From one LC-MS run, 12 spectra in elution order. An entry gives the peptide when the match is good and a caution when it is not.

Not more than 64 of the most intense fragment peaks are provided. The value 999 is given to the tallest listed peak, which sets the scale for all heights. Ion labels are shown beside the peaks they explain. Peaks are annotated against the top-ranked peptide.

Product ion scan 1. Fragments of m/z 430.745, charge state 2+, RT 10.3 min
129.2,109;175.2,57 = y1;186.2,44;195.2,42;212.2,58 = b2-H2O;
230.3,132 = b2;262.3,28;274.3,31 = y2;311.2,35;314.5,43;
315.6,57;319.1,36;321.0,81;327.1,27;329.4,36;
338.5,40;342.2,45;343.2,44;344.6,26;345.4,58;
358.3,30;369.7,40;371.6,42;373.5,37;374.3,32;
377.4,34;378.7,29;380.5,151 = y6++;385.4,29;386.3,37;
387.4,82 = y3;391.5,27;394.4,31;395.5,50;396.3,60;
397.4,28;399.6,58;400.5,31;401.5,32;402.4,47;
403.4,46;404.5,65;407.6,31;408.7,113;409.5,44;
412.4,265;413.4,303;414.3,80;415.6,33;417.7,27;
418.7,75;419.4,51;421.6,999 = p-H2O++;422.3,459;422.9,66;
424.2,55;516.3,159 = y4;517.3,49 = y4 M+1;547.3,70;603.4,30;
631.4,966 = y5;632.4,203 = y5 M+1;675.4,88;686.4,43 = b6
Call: TKDELVR - 90%
Modified residues: none
Theoretical neutral mass: 859.4763 Da
Bonds covered: 6 of 6

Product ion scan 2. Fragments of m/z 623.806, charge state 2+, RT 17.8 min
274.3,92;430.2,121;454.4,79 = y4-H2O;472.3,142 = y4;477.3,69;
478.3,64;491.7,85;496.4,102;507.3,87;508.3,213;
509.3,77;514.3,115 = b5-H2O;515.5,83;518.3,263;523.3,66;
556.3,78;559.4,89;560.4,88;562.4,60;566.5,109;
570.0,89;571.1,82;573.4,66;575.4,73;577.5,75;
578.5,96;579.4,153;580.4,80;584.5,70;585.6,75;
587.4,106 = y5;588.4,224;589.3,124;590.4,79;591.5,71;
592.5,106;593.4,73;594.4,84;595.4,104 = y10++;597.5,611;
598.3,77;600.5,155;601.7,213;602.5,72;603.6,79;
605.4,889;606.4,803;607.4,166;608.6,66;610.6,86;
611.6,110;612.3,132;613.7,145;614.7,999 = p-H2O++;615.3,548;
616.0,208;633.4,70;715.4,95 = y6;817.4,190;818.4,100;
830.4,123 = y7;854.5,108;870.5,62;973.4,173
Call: GDMIDQDALLR - 30% or ESVNDPKTNSR - 20% or anything else - 50%
More than one sequence is compatible with the scan.

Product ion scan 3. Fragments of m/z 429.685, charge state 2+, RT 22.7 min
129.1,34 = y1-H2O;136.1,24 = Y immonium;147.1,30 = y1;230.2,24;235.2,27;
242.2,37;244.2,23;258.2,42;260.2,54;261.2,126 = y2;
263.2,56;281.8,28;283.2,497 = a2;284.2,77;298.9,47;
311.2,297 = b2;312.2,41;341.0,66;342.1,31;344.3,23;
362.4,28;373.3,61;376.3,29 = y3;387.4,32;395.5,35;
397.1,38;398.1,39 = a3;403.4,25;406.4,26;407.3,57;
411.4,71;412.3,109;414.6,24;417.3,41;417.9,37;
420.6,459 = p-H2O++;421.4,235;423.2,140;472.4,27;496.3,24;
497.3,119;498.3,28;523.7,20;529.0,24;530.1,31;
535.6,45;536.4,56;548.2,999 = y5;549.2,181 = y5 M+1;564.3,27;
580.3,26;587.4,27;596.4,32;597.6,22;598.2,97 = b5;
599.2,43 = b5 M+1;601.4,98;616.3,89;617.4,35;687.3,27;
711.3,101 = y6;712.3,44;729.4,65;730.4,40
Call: FYDGDNK - 75% or anything else - 25%

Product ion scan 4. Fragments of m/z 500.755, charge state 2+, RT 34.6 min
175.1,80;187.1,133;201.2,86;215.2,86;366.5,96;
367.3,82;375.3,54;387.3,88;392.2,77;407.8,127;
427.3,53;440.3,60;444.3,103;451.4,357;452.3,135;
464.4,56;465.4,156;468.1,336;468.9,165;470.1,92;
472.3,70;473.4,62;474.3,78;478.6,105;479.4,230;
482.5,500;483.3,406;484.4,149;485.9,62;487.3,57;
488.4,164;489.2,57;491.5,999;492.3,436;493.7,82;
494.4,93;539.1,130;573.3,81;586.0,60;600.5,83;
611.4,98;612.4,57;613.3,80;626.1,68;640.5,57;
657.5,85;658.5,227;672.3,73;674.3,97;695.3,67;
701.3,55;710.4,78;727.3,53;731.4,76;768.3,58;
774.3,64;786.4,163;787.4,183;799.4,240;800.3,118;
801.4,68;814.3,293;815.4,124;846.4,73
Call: none found

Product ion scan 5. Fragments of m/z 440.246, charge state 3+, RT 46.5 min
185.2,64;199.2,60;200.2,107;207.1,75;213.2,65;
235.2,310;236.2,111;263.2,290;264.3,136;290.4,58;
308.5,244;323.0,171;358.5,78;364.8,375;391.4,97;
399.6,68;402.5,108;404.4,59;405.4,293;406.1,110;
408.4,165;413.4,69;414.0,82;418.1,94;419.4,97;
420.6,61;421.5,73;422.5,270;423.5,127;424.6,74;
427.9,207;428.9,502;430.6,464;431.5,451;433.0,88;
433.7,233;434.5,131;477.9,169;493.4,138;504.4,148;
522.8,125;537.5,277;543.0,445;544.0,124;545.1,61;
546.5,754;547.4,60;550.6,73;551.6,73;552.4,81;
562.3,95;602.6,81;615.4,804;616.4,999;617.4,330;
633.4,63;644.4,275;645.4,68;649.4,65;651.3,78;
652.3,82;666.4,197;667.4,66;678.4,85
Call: unidentified

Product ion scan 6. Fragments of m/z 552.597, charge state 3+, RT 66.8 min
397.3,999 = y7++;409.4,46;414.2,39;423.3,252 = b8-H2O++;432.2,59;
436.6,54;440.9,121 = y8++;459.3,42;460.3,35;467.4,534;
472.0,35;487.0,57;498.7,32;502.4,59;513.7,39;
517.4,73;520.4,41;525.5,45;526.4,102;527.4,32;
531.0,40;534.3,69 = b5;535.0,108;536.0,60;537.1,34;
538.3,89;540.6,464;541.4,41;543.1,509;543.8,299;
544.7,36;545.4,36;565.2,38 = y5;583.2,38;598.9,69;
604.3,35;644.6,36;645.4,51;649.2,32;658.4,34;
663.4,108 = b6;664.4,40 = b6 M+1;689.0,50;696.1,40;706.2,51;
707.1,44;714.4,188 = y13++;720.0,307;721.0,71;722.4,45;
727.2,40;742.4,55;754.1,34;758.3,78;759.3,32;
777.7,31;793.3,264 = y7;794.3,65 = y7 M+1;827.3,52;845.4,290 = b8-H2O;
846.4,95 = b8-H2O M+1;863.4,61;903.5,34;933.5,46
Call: EVPHAELSPMETGMK - 98%
Modified residues: none
Theoretical neutral mass: 1654.7695 Da
Bonds covered: 6 of 14

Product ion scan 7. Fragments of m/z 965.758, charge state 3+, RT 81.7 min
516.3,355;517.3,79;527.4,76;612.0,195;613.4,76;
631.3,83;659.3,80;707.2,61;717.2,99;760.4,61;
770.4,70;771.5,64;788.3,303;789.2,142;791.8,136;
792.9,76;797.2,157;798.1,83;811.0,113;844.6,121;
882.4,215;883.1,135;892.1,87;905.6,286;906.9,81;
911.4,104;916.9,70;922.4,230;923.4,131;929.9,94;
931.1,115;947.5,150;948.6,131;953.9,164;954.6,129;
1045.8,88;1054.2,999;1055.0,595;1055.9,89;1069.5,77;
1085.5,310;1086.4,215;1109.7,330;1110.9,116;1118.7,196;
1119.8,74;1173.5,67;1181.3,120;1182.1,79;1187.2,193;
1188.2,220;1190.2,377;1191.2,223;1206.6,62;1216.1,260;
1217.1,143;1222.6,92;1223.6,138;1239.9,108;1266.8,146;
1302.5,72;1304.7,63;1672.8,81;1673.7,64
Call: no peptide assigned

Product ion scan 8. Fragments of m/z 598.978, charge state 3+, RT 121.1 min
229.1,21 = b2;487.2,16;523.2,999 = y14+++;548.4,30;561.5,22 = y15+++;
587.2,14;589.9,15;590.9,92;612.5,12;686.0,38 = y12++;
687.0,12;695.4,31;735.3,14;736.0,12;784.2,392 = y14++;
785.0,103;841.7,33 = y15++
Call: IDPVFGTMADFNALRK - 90%
Modified residues: none
Theoretical neutral mass: 1793.9134 Da
Bonds covered: 3 of 15
Source protein: Glycosyl hydrolase family 13 catalytic domain-containing protein (A0A8W8I5U2)
Position in protein: 178-193

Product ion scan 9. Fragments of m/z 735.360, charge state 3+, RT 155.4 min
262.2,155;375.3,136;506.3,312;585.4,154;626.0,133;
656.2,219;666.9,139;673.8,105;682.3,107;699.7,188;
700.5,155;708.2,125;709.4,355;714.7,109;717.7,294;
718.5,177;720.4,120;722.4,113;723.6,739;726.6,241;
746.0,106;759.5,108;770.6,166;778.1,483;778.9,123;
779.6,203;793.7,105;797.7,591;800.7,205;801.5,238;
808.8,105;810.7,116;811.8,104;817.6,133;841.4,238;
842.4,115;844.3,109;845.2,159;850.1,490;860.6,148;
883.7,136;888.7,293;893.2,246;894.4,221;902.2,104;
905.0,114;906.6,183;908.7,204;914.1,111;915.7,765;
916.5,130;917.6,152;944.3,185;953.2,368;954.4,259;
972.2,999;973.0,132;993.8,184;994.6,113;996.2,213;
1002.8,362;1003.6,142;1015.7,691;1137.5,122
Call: no reliable match

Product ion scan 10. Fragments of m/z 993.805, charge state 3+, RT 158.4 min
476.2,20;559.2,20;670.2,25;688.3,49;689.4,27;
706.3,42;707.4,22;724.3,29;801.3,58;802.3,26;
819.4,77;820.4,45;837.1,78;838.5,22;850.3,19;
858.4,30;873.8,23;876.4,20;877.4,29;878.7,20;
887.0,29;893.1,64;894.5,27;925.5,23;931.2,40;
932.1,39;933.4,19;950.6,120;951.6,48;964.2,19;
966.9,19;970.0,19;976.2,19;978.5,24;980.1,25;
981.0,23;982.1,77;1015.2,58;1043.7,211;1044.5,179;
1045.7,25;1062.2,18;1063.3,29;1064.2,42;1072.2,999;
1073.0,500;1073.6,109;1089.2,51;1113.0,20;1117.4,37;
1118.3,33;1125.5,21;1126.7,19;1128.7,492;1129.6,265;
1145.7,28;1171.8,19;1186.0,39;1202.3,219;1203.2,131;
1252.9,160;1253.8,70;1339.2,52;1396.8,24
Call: unknown

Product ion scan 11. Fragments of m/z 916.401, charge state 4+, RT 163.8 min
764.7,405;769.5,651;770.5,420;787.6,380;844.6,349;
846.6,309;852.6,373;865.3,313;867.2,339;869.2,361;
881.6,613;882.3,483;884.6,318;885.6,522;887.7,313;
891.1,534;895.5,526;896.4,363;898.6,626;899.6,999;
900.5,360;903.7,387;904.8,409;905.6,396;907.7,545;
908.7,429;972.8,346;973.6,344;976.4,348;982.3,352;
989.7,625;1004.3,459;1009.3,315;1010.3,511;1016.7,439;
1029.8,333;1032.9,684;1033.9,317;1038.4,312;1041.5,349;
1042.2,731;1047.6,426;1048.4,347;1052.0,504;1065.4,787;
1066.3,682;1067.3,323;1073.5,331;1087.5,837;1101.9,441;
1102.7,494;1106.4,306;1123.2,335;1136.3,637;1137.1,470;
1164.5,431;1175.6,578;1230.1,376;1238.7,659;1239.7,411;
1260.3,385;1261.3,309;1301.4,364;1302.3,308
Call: no confident match

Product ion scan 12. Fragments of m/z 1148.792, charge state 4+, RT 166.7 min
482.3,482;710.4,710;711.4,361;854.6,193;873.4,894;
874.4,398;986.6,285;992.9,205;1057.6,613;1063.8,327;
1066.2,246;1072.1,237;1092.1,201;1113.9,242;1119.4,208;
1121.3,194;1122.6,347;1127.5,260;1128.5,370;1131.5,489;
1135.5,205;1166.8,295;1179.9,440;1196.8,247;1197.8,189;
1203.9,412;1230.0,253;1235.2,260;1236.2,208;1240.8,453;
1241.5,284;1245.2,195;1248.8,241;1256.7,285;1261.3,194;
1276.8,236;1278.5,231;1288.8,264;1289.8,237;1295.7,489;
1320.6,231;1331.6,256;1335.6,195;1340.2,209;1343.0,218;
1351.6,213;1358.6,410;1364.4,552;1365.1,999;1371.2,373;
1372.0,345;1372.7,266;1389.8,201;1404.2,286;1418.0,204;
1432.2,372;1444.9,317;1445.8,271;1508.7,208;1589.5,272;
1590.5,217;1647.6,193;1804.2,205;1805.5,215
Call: no confident match

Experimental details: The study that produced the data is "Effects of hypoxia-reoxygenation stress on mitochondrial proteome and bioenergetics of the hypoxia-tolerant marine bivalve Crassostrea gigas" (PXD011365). The origin of the sample is Magallana gigas. Conditions of this sample: material: gill mitochondria; extract: phosphoprotein-enriched mitochondrial proteins. Digested with trypsin. Acquired with CID fragmentation. Fragment masses are of low resolution, good to about 0.5 m/z.